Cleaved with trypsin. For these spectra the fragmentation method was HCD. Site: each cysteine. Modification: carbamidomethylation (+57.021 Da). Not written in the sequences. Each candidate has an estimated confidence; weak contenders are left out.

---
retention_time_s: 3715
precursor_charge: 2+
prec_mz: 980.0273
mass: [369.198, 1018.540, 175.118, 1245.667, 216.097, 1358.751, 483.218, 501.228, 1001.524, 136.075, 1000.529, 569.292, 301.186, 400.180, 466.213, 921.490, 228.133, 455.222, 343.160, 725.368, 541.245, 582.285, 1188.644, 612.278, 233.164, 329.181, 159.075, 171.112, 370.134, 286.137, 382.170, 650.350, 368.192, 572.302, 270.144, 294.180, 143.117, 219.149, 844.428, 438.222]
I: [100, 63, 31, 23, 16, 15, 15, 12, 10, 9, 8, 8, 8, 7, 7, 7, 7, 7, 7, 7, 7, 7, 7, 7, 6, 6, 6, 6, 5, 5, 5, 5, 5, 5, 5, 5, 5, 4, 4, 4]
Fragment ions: 369.198 = y3, 175.118 = y1, 216.097 = b3, 483.218 = b6-H2O, 501.228 = b6, 1001.524 = y10-H2O, 301.186 = a4, 466.213 = y4-NH3, 228.133 = internal-GGL, 343.160 = internal-GLGD, 582.285 = b7-H2O, 329.181 = b4, 159.075 = b2, 171.112 = internal-GL, 286.137 = internal-LGD, 368.192 = b5-H2O, 143.117 = internal-GL-CO
Sequence: TGGLGDVLGGLPPALSANGHR
Posterior probability: 90%
Other possibilities: -
Modified residues: none
Elemental formula: C84H139N27O27
Calculated mass: 1958.0334 Da
Precursor error: +3.4 ppm
Backbone bonds with an ion: 6 of 20
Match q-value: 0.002
Measured neutral mass: 1958.040 Da